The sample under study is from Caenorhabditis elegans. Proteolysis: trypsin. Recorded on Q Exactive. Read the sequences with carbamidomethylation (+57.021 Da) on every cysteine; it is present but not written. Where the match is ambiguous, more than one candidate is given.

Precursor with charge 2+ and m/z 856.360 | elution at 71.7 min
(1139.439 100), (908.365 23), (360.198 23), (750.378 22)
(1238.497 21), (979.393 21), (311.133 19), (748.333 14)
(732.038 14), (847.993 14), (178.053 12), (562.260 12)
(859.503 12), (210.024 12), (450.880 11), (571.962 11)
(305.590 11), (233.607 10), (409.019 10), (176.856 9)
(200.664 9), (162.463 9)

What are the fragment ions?
| m/z | ion |
|---|---|
| 1139.439 | y(9) |
| 908.365 | y(7) |
| 360.198 | y(3) |
| 1238.497 | y(10) |
| 979.393 | y(8) |
| 748.333 | y(6) |
| 562.260 | y(5) |

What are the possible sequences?
LGDSTVCACWSDQGR (secure)

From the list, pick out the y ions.
y3, y5, y6, y7, y8, y9 and y10.

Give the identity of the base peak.
Peak at m/z 1139.439, assigned y(9): the last 9 residues (CACWSDQGR), charge 1+.

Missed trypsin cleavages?
Missed cleavages: none.